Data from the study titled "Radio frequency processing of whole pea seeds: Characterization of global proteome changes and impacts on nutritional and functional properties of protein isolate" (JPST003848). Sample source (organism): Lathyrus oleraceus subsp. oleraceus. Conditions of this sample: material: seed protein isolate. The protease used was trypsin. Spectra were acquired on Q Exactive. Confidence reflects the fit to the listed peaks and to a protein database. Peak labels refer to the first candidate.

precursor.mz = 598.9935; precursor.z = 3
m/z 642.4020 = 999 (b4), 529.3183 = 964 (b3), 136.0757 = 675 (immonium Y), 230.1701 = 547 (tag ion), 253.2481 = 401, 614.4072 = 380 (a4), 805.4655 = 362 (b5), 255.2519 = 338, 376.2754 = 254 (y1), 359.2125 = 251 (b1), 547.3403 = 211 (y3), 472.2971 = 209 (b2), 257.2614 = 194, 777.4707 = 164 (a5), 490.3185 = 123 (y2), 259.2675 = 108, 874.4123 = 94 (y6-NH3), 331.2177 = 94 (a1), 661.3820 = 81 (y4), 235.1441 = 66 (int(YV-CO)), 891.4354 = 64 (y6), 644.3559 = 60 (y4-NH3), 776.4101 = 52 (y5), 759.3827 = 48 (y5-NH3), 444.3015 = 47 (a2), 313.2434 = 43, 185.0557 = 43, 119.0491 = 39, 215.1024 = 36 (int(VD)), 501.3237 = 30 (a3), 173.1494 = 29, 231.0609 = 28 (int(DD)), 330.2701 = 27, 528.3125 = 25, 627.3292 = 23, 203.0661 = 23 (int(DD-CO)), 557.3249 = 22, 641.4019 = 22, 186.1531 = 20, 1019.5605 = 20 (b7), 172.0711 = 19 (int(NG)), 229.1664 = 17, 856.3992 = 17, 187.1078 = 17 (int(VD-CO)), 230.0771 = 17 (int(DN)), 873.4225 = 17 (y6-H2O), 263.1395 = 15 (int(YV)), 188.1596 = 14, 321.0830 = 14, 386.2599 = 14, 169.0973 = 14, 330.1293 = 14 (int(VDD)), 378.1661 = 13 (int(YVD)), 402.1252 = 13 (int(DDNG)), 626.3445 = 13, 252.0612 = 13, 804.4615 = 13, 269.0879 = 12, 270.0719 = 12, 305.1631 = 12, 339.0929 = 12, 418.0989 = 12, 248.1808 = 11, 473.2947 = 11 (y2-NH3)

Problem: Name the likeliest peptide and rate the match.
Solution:
1. (tmt)-ELGLYVDDNGNK(tmt): very strong

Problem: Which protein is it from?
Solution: Uncharacterized protein (KIW84_013360, A0A9D5BK51, Pisum sativum), residues 176 to 187.